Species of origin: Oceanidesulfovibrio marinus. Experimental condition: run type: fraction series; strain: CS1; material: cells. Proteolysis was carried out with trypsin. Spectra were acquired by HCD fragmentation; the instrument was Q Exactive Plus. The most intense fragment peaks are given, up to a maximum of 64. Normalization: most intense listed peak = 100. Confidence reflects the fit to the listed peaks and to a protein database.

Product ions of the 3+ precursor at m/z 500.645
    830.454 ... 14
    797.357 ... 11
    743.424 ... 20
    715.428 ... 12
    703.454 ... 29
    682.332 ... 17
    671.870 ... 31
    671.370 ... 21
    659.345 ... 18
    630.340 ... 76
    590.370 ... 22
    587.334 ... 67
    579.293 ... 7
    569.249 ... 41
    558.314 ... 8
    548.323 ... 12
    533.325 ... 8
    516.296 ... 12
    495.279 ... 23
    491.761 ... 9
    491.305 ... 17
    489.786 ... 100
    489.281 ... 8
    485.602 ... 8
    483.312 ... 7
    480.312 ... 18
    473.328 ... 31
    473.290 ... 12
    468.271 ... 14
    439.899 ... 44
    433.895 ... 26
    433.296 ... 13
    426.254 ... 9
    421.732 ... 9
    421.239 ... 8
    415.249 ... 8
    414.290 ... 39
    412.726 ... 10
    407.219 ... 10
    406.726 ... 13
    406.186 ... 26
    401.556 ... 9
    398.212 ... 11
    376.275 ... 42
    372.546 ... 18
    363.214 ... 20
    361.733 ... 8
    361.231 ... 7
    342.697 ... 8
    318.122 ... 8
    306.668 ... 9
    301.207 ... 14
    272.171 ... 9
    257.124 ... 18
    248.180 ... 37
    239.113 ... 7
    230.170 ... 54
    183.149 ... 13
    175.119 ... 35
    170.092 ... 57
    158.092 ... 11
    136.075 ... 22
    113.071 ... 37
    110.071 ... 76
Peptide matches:
- K(+229.16)DNPILVDK(+229.16) (probable, 90%)
Modified residues: a TMT 6/10/11-plex tag on K1 and a TMT 6/10/11-plex tag on K9
Intensity explained: 18%
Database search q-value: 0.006
From protein: Carbamoyl phosphate synthase large chain (carB, A0ABX6NID7)
Protein's organism: Oceanidesulfovibrio marinus
Neutral mass: 1498.913 Da
Order not fixed by the main ion series: K1-D2
What each peak is: 230.170: intact tag, 342.697: b4++, 376.275: y1+, 473.290: b2+, 491.305: y2+, 587.334: b3+, 590.370: y3+, 703.454: y4+